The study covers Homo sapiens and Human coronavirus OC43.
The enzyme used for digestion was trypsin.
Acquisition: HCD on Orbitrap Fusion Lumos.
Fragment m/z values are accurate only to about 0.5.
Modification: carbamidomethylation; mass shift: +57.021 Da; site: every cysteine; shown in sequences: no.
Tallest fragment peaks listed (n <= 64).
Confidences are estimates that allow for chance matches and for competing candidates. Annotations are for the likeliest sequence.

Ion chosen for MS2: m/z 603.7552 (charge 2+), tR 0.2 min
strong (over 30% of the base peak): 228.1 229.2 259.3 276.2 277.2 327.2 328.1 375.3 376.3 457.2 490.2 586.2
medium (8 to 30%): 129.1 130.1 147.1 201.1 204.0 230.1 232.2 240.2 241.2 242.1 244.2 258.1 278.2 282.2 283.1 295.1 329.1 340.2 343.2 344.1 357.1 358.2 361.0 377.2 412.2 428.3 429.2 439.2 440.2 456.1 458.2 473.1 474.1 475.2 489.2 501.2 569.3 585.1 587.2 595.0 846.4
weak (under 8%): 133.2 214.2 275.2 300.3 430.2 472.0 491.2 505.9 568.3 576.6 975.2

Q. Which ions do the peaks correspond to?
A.
147.1  y1 +K
489.2  y4 +QVD
232.2  b2 +CA
490.2  b4 +EE
129.1  y1-H2O
244.2  y2-H2O
214.2  b2-H2O
133.2  a1
204.0  a2
343.2  b3-H2O or y3-H2O
344.1  y3-NH3 or b3-NH3
361.0  b3 or y3
586.2  b5-H2O or y5-NH3
846.4  y7 or b7
595.0  p-H2O++
491.2  b4 iso1

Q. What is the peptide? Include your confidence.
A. CAEENNQVDK - near certain

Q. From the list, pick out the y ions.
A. y1 and y4.

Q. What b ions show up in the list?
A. b2 and b4.